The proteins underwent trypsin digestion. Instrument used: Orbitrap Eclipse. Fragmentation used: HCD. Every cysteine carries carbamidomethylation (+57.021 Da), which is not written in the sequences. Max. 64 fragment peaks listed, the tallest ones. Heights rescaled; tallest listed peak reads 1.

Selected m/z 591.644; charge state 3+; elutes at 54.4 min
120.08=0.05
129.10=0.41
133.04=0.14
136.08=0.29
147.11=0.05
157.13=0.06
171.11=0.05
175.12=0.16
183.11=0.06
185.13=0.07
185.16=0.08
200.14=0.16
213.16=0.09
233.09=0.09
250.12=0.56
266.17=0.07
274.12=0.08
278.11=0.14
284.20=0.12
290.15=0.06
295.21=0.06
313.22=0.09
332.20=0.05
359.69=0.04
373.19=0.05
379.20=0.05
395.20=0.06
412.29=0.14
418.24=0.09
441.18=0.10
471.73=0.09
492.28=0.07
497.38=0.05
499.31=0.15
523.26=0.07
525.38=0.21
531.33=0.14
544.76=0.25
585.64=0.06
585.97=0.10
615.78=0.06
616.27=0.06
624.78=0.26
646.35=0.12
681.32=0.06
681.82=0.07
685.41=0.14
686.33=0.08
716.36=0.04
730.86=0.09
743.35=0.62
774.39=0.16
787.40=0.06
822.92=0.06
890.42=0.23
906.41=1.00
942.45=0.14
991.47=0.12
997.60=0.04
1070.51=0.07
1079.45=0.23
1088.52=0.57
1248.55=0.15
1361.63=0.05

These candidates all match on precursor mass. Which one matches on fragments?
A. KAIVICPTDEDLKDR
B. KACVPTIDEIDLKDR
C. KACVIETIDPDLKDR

A
Matched b and y ions by option: 22 for A, 9 for B and 9 for C.

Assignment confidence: 0.99
Fragment matches: y1 = 175.12, y2 = 290.15, y3 = 418.24, y4 = 531.33, y4 2+ = 266.17, y5 = 646.35, y7 = 890.42, y8 = 991.47, y9 = 1088.52, y9 2+ = 544.76, y10 = 1248.55, y10 2+ = 624.78, y11 = 1361.63, y11 2+ = 681.32, y12 2+ = 730.86, y13 2+ = 787.40, y14 2+ = 822.92, b2 = 200.14, b3 = 313.22, b4 = 412.29, b5 = 525.38, b6 = 685.41, y6-H2O 2+ = 379.20, y9-H2O = 1070.51, y10-H2O 2+ = 615.78, y10-NH3 2+ = 616.27, b2-NH3 = 183.11, b3-H2O = 295.21, a5 = 497.38, prec-H2O 3+ = 585.64, prec-NH3 3+ = 585.97, AI-CO internal = 157.13, AI internal = 185.13, IV-CO internal = 185.16, IV internal = 213.16, IC internal = 274.12, AIV internal = 284.20, VIC internal = 373.19, immonium C(cam) = 133.04, y11 2+ isotope = 681.82
Likely interfering peptide: NYYGYQGYR (2+, m/z 592.26): b2 = 278.11, y3 = 395.20, b3 = 441.18, y4 = 523.26, y5 = 686.33, y6 = 743.35, y7 = 906.41